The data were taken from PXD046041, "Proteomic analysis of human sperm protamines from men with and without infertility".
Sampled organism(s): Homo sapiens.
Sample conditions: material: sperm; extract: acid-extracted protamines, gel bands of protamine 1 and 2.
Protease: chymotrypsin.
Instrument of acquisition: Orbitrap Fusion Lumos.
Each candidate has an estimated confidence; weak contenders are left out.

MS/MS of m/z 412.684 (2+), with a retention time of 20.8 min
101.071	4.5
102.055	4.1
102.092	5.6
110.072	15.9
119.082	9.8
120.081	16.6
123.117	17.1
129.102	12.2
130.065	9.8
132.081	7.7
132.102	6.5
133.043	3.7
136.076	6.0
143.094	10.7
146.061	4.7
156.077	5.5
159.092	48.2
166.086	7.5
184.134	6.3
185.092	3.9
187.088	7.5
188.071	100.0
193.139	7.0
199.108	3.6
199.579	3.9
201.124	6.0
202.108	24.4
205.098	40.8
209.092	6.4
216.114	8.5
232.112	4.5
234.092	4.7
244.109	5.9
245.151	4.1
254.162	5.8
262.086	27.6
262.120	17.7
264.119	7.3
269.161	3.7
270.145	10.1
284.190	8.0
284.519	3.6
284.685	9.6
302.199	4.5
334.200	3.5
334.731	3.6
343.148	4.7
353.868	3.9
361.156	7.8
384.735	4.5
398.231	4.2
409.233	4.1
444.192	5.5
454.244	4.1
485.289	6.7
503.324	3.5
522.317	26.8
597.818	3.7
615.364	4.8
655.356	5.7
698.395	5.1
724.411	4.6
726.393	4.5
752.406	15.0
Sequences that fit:
- TC[+57.0215]VTTGW [probable, 95%]
Molecular formula: C35H53N9O12S
Calculated monoisotopic mass: 823.3534 Da
Intensity explained: 26%
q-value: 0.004
Specificity: one end was not made by the enzyme
Annotation:
101.071	4.5 [none]
102.055	4.1 [none]
102.092	5.6 [none]
110.072	15.9 [none]
119.082	9.8 [none]
120.081	16.6 [none]
123.117	17.1 [none]
129.102	12.2 [none]
130.065	9.8 [none]
132.081	7.7 [none]
132.102	6.5 [none]
133.043	3.7 [imm. C(cam)]
136.076	6.0 [none]
143.094	10.7 [none]
146.061	4.7 [none]
156.077	5.5 [none]
159.092	48.2 [imm. W]
166.086	7.5 [none]
184.134	6.3 [none]
185.092	3.9 [none]
187.088	7.5 [y(1)-H2O]
188.071	100.0 [none]
193.139	7.0 [none]
199.108	3.6 [none]
199.579	3.9 [none]
201.124	6.0 [none]
202.108	24.4 [none]
205.098	40.8 [y(1)]
209.092	6.4 [none]
216.114	8.5 [none]
232.112	4.5 [none]
234.092	4.7 [a(2)]
244.109	5.9 [y(2)-H2O]
245.151	4.1 [none]
254.162	5.8 [none]
262.086	27.6 [b(2)]
262.120	17.7 [y(2)]
264.119	7.3 [none]
269.161	3.7 [none]
270.145	10.1 [none]
284.190	8.0 [none]
284.519	3.6 [none]
284.685	9.6 [none]
302.199	4.5 [none]
334.200	3.5 [none]
334.731	3.6 [none]
343.148	4.7 [b(3)-H2O]
353.868	3.9 [none]
361.156	7.8 [b(3)]
384.735	4.5 [none]
398.231	4.2 [none]
409.233	4.1 [none]
444.192	5.5 [b(4)-H2O]
454.244	4.1 [none]
485.289	6.7 [none]
503.324	3.5 [none]
522.317	26.8 [none]
597.818	3.7 [none]
615.364	4.8 [none]
655.356	5.7 [none]
698.395	5.1 [none]
724.411	4.6 [none]
726.393	4.5 [none]
752.406	15.0 [none]